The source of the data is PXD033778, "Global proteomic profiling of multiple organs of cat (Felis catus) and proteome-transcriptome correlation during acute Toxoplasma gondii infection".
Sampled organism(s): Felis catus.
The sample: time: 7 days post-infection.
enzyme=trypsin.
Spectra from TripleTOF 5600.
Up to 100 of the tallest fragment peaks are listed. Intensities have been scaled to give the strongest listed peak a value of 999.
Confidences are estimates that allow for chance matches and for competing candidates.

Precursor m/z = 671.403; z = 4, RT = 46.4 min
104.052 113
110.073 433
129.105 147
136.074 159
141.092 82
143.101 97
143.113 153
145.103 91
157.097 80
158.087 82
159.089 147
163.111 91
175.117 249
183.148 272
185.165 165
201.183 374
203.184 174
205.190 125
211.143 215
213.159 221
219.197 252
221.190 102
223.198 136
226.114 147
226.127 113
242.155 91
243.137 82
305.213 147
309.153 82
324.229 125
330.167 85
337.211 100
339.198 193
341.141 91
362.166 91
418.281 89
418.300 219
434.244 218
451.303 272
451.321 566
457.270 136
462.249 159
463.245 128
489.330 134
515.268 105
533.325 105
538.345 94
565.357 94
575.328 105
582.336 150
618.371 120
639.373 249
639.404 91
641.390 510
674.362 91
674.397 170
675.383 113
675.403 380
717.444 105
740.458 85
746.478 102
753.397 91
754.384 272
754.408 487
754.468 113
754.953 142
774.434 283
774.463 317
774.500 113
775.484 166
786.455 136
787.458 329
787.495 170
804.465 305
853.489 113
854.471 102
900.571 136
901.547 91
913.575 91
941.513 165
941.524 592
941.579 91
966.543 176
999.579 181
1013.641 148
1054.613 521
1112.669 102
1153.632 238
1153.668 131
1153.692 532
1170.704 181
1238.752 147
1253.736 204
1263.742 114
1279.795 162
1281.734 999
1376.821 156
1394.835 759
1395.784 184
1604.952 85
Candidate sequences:
#1 (+304.21)-EVLASHLVQLIPILVNGMK(+304.21) (prob. 0.99)
Modified residues: an iTRAQ 8-plex tag on the N-terminus and an iTRAQ 8-plex tag on K19
Calculated monoisotopic mass: 2681.6127 Da
Explained intensity: 35%
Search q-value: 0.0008
Protein match: Importin N-terminal domain-containing protein (TNPO2, A0ABI8AKC3)
Location: 362-380
Taxon: Felis catus
Precursor neutral mass: 2681.583 Da
What each peak is: 104.052 (Imm-M), 110.073 (Imm-H), 305.213 (whole tag), 324.229 (LIP internal), 451.321 (y1), 533.325 (b2), 639.373 (y3), 641.390 (b9^2+), 717.444 (b4), 754.468 (b11^2+), 786.455 (b5-H2O), 804.465 (b5), 941.524 (b6), 1013.641 (b16-H2O^2+), 1054.613 (b7), 1153.692 (b8), 1263.742 (b9-H2O), 1281.734 (b9), 1376.821 (b10-H2O), 1394.835 (b10), 1604.952 (b12)